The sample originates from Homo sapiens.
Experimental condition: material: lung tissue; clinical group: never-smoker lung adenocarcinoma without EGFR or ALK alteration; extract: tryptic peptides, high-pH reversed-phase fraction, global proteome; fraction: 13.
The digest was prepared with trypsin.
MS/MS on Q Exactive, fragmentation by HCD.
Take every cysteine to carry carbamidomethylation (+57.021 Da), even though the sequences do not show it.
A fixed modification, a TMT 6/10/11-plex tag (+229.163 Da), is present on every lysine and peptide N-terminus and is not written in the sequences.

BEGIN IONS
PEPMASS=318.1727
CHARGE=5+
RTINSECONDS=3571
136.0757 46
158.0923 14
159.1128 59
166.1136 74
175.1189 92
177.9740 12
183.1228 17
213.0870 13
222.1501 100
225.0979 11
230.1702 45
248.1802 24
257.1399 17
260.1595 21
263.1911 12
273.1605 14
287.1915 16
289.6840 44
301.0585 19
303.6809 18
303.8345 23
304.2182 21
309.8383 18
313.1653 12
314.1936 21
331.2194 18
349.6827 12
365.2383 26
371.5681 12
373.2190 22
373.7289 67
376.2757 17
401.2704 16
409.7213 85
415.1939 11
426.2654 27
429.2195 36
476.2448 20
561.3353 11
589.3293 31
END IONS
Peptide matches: {"GRYPDHSVDRR": "99%"}
Calculated mass: 1585.8276 Da | Intensity explained: 58% | Cleavages seen: 7 of 10 | Source protein: Scaffold attachment factor B1 (SAFB, Q15424) | Species: Homo sapiens | Measured neutral mass: 1585.827 Da
Peaks accounted for:
  175.12 y1
  331.22 y2
  166.11 y2^2
  273.16 y4^2
  257.14 y6^3
  287.19 b1
  222.15 b2^2
  303.68 b3^2
  409.72 b5^2
  158.09 y1-NH3
  314.19 y2-NH3
  429.22 y3-NH3
  426.27 b2-NH3
  589.33 b3-NH3
  213.09 internal PD
  225.10 internal HS
  136.08 imm(Y)
  230.17 intact tag